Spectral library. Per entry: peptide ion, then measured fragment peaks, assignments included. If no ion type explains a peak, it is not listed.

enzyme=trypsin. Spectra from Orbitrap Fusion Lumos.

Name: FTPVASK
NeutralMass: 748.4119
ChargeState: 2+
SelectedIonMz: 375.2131
MZ: [120.081,129.102,130.086,143.118,147.113,159.076,169.133,171.113,181.097,197.128,199.108,216.134,221.128,234.144,249.123,258.143,268.165,287.171,298.176,305.181,355.197,369.214,386.241,404.249,483.292,501.302,602.349]
y: [965,153,65,21,185,28,442,37,44,347,30,93,718,333,128,19,310,83,17,727,130,22,21,289,65,1000,55]
assignment: ["F immonium","y1-H2O","y1-NH3","internal VA-CO","y1","internal AS","internal PV-CO","internal VA","internal TP-H2O","internal PV","internal TP","y2-H2O","a2","y2","b2","internal VAS","internal PVA","y3-H2O","internal TPV","y3","internal PVAS","internal TPVA","y4-H2O","y4","y5-H2O","y5","y6"]
Reliability: confident

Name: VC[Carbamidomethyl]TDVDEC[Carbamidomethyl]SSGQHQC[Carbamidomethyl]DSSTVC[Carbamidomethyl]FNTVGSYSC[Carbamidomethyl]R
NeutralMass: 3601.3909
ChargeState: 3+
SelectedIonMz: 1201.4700
MZ: [110.071,133.043,175.118,199.072,201.122,217.082,232.111,234.089,245.077,260.106,262.085,266.126,316.150,318.121,335.151,359.103,361.152,377.111,405.155,422.179,431.174,459.172,476.182,585.250,672.274,729.294,911.401,929.413,1026.439,1043.455,1190.525,1333.542,1350.551,1449.602]
y: [57,110,125,30,30,60,110,42,45,393,61,44,54,38,48,95,46,243,53,103,44,40,271,83,119,1000,39,283,51,296,364,60,731,65]
assignment: ["H immonium","C(cam) immonium","y1","internal TD-H2O","internal TV","internal TD","a2","internal C[Carbamidomethyl]T-CO","internal DE","b2","internal C[Carbamidomethyl]T","internal QH","internal TDV","y2-NH3","y2","internal C[Carbamidomethyl]TD-H2O","b3","internal C[Carbamidomethyl]TD","y3-NH3","y3","internal TDVD","internal DVDE","b4","y4","y5","y6","y8-H2O","y8","y9-NH3","y9","y10","y11-NH3","y11","y12"]
Reliability: confident

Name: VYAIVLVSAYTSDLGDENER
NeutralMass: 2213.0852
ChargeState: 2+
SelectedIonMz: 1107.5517
MZ: [136.076,157.133,175.119,185.128,185.164,213.160,235.107,235.144,263.139,284.195,304.163,312.227,326.241,334.175,348.191,397.277,401.178,418.202,419.264,447.258,518.333,546.328,547.247,631.415,659.413,662.278,719.293,832.378,947.407,1034.436,1135.482,1298.546,1369.584,1456.614,1537.664,1555.682,1668.764,1767.836]
y: [72,52,173,53,50,148,82,157,342,127,32,45,38,674,148,79,35,113,218,554,76,374,415,40,192,36,172,714,123,261,387,538,346,1000,77,317,326,187]
assignment: ["Y immonium","internal AI-CO","y1","internal AI","internal IV-CO","internal IV","internal YA","a2","b2","internal AIV","y2","internal VLV","internal IVL","b3","internal YAI","internal AIVL","y3-NH3","y3","a4","b4","a5","b5","y4","a6","b6","y5","y6","y7","y8","y9","y10","y11","y12","y13","y14-H2O","y14","y15","y16"]
Reliability: confident

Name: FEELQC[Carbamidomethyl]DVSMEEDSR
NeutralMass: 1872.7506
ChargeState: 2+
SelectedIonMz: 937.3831
MZ: [101.071,102.055,120.081,175.118,215.139,225.123,241.082,242.149,243.134,245.124,249.123,259.091,262.150,276.065,277.118,360.154,375.131,377.174,388.149,404.125,406.160,491.249,506.221,517.209,519.246,635.259,669.265,766.302,853.334,952.399,1067.442,1209.436,1227.457,1338.496,1355.512,1468.591,1597.665]
y: [124,57,441,95,89,79,65,103,44,44,575,152,958,60,1000,48,44,179,57,45,676,44,142,37,78,175,41,200,848,515,427,103,920,389,476,81,41]
assignment: ["Q immonium","E immonium","F immonium","y1","internal EL-CO","internal EL-H2O","internal EE-H2O","internal LQ","internal EL","y2-NH3","a2","internal EE","y2","internal C[Carbamidomethyl]D","b2","y3-NH3","internal C[Carbamidomethyl]DV","y3","b3-H2O","internal QC[Carbamidomethyl]D","b3","a4","y4","internal LQC[Carbamidomethyl]D","b4","y5","y11-H2O++","y6","y7","y8","y9","y10-H2O","y10","y11-NH3","y11","y12","y13"]
Reliability: confident

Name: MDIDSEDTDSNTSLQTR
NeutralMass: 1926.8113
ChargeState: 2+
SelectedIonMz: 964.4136
MZ: [104.053,158.091,175.119,185.055,199.071,201.123,203.066,217.082,219.079,229.118,247.074,259.141,276.167,316.149,344.143,360.156,387.198,404.224,431.180,447.136,475.184,517.309,604.339,705.388,802.409,819.434,888.448,889.442,906.463,1003.483,1004.461,1021.487,1104.526,1122.536,1219.547,1237.564,1348.588,1366.600,1435.625,1453.640,1551.631,1568.674]
y: [120,48,289,42,38,230,92,81,200,195,802,40,207,62,115,103,53,267,35,45,168,146,344,277,48,219,47,48,1000,53,48,502,88,637,128,669,62,298,100,220,59,166]
assignment: ["M immonium","y1-NH3","y1","internal DS-H2O","internal SE-H2O","internal SL","internal DS","internal SE","a2","internal DI","b2","y2-NH3","y2","internal IDS","internal DID","b3","y3-NH3","y3","internal DIDS","internal DSED","b4","y4","y5","y6","y7-NH3","y7","y8-H2O","y8-NH3","y8","y9-H2O","y9-NH3","y9","y10-H2O","y10","y11-H2O","y11","y12-H2O","y12","y13-H2O","y13","y14-NH3","y14"]
Reliability: confident

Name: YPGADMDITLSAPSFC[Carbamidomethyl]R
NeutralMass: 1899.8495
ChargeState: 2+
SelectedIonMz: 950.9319
MZ: [136.075,155.081,175.119,226.118,233.128,244.092,261.122,318.149,335.149,341.145,361.185,362.101,389.182,465.193,472.188,482.217,486.198,504.208,587.213,607.255,635.248,649.276,666.301,720.309,732.267,737.339,750.282,806.356,824.370,869.406,937.453,946.399,1020.501,1038.501,1151.585,1266.608,1397.650,1512.683,1583.706,1640.730]
y: [219,106,110,190,154,53,114,129,38,442,113,60,57,27,122,37,34,101,429,26,32,220,546,45,33,320,155,27,697,77,445,27,31,1000,558,521,334,270,98,298]
assignment: ["Y immonium","internal PG","y1","internal PGA","a2","internal GAD","b2","b3","y2","internal PGAD","a4","internal DMD","b4","y3-NH3","internal PGADM","y3","b5-H2O","b5","internal PGADMD","a6","b6","y5-NH3","y5","y6-NH3","b7-H2O","y6","b7","y7-H2O","y7","y16++","y8","b9-H2O","y9-H2O","y9","y10","y11","y12","y13","y14","y15"]
Reliability: confident